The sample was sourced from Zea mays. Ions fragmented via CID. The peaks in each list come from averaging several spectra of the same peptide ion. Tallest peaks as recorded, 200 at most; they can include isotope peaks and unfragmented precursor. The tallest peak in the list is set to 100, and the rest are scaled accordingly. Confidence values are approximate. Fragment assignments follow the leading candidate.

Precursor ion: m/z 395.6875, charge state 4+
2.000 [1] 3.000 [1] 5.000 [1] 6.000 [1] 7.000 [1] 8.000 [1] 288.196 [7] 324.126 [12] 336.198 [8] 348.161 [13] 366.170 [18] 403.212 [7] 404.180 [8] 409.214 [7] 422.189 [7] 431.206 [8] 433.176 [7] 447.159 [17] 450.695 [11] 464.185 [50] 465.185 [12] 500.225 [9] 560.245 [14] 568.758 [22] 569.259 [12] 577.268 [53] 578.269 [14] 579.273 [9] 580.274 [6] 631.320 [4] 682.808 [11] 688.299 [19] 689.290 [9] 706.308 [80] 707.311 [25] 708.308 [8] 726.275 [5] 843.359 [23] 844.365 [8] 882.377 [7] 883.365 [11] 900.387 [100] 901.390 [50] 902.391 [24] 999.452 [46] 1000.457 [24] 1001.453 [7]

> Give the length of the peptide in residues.
It has 14 residues.

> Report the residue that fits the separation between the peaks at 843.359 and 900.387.
Gap: 57.028 | Match: glycine (G) | Residue mass: 57.021

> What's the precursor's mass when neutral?
From (m/z − 1.00728) × 4 we get 1578.721 Da.

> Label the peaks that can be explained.
900.387 [y7] | 706.308 [y5] | 577.268 [y4] | 464.185 [y3] | 901.390 [y7 isotope] | 999.452 [y8] | 707.311 [y5 isotope] | 1000.457 [y8 isotope] | 902.391 [y7 2nd isotope] | 843.359 [y6] | 568.758 [y9^2] | 688.299 [y5-H2O] | 366.170 [int EVH] | 447.159 [y3-NH3] | 578.269 [y4 isotope] | 560.245 [y4-NH3] | 348.161 [int EVH-H2O] | 569.259 [y9^2 isotope] | 465.185 [y3 isotope] | 324.126 [int GHE] | 450.695 [y7^2] | 883.365 [y7-NH3] | 682.808 [y11^2] | 500.225 [y8^2] | 579.273 [y4 2nd isotope] | 708.308 [y5 2nd isotope] | 431.206 [int HVGH] | 844.365 [y6 isotope] | 336.198 [int VHV] | 1001.453 [y8 2nd isotope] | 422.189 [y6^2] | 882.377 [y7-H2O] | 580.274 [y4 3rd isotope]

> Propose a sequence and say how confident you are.
- SGAEVHVGHELC(cam)ER: near certain, 99%

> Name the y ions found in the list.
y3, y4, y5, y6, y7, y8, y9 and y11.

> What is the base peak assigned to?
Peak at m/z 900.387, assigned y7: the last 7 residues (GHELCER), charge 1+.

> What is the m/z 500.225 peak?
The signal at m/z 500.225 is annotated y8^2: the last 8 residues (VGHELCER), charge 2+.